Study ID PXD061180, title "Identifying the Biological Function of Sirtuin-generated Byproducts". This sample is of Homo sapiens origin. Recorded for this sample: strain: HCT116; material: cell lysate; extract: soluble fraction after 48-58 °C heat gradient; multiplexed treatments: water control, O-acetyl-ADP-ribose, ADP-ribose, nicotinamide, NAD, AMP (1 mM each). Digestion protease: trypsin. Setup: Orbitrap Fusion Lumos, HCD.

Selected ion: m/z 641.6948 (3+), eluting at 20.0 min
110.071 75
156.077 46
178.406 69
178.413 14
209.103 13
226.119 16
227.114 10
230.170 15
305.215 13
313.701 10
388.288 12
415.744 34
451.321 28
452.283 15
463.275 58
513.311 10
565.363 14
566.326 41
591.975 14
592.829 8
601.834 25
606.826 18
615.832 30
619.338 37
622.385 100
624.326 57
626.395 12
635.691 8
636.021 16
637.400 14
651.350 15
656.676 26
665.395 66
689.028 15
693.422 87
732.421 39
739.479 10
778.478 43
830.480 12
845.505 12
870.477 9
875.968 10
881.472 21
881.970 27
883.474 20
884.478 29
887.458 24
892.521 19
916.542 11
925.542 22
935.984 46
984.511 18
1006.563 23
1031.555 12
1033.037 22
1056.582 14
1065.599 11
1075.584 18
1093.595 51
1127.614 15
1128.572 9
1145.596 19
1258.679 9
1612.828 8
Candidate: [TMTpro]-FNVINGGSHAGNK[TMTpro] (0.99)
Modified residues: a TMTpro tag on the N-terminus and a TMTpro tag on K13; Elemental formula: C72[13C]14H137N21[15N]4O24; Calculated mass: 1922.0619 Da; Mass error: +0.3 ppm; Intensity explained: 50%; Cleavages seen: 11 of 12; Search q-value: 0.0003; Stretches of unproven order: none
Ions assigned: 451.321: y1 +K[TMTpro], 565.363: y2 +N, 622.385: y3 +G, 693.422: y4 +A, 830.480: y5 +H, 415.744: y5^2, 1031.555: y8 +GGS, 1145.596: y9 +N, 1258.679: y10 +I, 452.283: b1 +[TMTpro]-F, 566.326: b2 +N, 665.395: b3 +V, 778.478: b4 +I, 892.521: b5 +N, 1006.563: b7 +GG, 1093.595: b8 +S, 615.832: b9^2 +H, 651.350: b10^2 +A, 1128.572: y9-17, 1075.584: b8-18, 606.826: b9-18^2, 637.400: a3, 1065.599: a8, 635.691: precursor-18^3, 636.021: precursor-17^3, 209.103: int HA, 110.071: imm(H), 305.215: intact tag